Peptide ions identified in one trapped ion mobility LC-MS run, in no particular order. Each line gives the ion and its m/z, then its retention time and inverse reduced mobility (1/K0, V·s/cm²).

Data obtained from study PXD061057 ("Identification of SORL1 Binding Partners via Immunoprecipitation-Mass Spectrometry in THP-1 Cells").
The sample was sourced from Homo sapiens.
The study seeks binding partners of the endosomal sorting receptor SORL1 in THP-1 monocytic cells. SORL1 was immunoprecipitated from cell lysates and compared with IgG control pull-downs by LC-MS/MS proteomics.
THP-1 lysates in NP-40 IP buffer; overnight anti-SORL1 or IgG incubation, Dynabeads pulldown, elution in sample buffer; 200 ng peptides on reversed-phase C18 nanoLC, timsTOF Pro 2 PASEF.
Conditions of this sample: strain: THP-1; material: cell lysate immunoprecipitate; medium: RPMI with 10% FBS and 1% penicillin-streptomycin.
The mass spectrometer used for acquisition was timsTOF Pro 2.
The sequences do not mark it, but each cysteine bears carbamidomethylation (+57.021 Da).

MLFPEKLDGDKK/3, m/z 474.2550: 30.2 min, 1/K0 0.769
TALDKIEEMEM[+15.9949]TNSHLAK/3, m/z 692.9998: 41.2 min, 1/K0 0.926
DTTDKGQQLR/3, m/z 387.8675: 9.8 min, 1/K0 0.696
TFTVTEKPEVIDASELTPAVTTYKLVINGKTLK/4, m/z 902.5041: 60.7 min, 1/K0 1.082
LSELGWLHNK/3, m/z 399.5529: 36.8 min, 1/K0 0.728
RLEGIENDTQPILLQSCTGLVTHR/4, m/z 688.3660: 48.5 min, 1/K0 0.911
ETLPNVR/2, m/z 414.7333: 22.9 min, 1/K0 0.777
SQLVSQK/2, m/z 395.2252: 5.8 min, 1/K0 0.739
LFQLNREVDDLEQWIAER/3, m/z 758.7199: 66.2 min, 1/K0 0.891
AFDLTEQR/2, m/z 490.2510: 28.7 min, 1/K0 0.814
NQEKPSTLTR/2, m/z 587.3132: 10.6 min, 1/K0 0.880
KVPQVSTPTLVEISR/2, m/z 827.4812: 41.8 min, 1/K0 1.053
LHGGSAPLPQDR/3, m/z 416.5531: 17.1 min, 1/K0 0.706
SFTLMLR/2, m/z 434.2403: 45.5 min, 1/K0 0.778
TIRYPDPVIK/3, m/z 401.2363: 32.3 min, 1/K0 0.735
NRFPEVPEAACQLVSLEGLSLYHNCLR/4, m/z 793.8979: 64.4 min, 1/K0 1.015
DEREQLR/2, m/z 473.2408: 10.1 min, 1/K0 0.792
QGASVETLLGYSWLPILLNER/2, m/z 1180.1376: 70.0 min, 1/K0 1.226
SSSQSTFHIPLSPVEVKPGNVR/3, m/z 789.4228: 45.8 min, 1/K0 0.969
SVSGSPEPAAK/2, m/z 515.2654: 12.5 min, 1/K0 0.809
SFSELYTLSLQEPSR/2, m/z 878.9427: 56.1 min, 1/K0 1.060
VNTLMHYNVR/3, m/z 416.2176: 26.5 min, 1/K0 0.737
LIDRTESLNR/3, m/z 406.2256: 19.7 min, 1/K0 0.725
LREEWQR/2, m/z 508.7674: 16.5 min, 1/K0 0.820
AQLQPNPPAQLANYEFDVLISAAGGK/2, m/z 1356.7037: 67.9 min, 1/K0 1.363
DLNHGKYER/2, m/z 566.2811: 3.0 min, 1/K0 0.877
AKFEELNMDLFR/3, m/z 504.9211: 52.6 min, 1/K0 0.779
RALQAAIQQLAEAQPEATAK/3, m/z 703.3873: 44.6 min, 1/K0 0.942
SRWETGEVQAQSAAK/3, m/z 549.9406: 21.5 min, 1/K0 0.800
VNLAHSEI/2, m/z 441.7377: 26.6 min, 1/K0 0.789
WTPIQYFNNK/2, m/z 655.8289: 50.1 min, 1/K0 0.909
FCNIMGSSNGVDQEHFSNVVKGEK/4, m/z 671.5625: 40.7 min, 1/K0 0.915
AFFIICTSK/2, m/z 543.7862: 48.2 min, 1/K0 0.861
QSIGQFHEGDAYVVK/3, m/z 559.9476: 34.1 min, 1/K0 0.837
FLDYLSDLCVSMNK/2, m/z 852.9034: 64.3 min, 1/K0 1.085
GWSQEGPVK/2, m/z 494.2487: 21.9 min, 1/K0 0.795
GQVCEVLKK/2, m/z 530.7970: 16.0 min, 1/K0 0.855
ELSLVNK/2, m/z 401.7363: 24.5 min, 1/K0 0.736
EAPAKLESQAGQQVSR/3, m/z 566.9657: 21.4 min, 1/K0 0.766
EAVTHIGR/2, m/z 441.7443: 12.2 min, 1/K0 0.769
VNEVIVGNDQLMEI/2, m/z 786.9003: 62.8 min, 1/K0 1.027